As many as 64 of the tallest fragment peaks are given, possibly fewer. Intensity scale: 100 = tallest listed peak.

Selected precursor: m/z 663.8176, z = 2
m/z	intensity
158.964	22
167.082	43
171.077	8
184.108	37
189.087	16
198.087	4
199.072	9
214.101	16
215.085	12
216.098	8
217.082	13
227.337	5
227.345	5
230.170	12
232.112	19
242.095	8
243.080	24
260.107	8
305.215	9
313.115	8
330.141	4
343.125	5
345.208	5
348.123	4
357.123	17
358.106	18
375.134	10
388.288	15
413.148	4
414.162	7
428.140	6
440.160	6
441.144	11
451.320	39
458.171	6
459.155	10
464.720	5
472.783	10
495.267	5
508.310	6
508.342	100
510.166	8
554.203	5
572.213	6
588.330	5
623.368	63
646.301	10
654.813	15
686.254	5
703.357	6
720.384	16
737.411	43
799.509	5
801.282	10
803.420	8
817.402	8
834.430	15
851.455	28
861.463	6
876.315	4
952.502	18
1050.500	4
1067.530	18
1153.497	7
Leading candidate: QMDTNNDGK(tmtpro)
Confidence: near certain, 99%
Close rivals: none found
Theoretical neutral mass: 1325.6206 Da; Error: +0.0 ppm; Cleavages seen: 7 of 8; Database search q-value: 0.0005; Measured neutral mass: 1325.621 Da
Matched peaks: 451.320 = y1, 508.342 = y2, 623.368 = y3, 737.411 = y4, 851.455 = y5, 952.502 = y6, 1067.530 = y7, 260.107 = b2, 375.134 = b3, 876.315 = b8, 720.384 = y4-NH3, 834.430 = y5-NH3, 1050.500 = y7-NH3, 242.095 = b2-H2O, 243.080 = b2-NH3, 357.123 = b3-H2O, 358.106 = b3-NH3, 458.171 = b4-H2O, 459.155 = b4-NH3, 572.213 = b5-H2O, 686.254 = b6-H2O, 801.282 = b7-H2O, 232.112 = a2, 654.813 = precursor-H2O++, 189.087 = int(DT-CO), 198.087 = int(TN-H2O), 199.072 = int(DT-H2O), 216.098 = int(TN), 217.082 = int(DT), 330.141 = int(TNN), 348.123 = int(MDT), 305.215 = whole tag

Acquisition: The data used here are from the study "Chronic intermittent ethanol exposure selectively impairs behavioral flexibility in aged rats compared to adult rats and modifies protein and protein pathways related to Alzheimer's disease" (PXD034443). The material is from Rattus norvegicus. Recorded for this sample: material: hippocampus; time: young adult (8 weeks old at start); tmt mix: ethanol gavage and water gavage rats; fraction: 2. Enzyme: trypsin. Acquisition instrument: Q Exactive HF.